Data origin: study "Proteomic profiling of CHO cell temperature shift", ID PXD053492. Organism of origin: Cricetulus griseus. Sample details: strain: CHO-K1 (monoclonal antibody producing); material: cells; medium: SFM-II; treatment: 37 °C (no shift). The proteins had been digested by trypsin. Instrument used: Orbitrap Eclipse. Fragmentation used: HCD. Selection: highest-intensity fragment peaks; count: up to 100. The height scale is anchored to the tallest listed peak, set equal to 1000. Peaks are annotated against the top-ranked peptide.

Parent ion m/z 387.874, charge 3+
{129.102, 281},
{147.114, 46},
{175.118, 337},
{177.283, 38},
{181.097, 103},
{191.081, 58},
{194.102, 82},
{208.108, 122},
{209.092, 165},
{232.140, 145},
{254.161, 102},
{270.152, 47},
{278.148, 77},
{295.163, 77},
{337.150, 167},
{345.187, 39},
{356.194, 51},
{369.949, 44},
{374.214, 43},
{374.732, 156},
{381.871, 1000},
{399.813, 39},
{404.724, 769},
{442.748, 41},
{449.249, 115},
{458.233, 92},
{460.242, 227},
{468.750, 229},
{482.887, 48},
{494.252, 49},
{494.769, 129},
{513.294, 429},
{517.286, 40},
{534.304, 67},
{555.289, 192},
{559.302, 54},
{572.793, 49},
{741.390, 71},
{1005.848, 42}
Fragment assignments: 175.118 [y1 +R], 232.140 [y2 +G], 181.097 [y3++ +E], 458.233 [y4 +P], 555.289 [y5 +P], 278.148 [y5++], 356.194 [y6++ +R], 404.724 [y7++ +P], 270.152 [y7+++], 468.750 [y8++ +Q], 517.286 [y9++ +P], 345.187 [y9+++], 494.252 [b9++], 460.242 [y8-NH3++], 208.108 [b2-H2O], 209.092 [b2-NH3], 337.150 [b3-NH3], 295.163 [b5-H2O++], 381.871 [prec-H2O+++], 254.161 [internal PR]
First choice: QPQPRPPEGR
Assignment confidence: 99%
Modifications: none
Calculated monoisotopic mass: 1160.6051 Da
Bond coverage: 9 of 9
From protein: Methionine--tRNA ligase, cytoplasmic (Mars1, G3HW44)
Protein positions: 205-214
Neutral mass: 1160.600 Da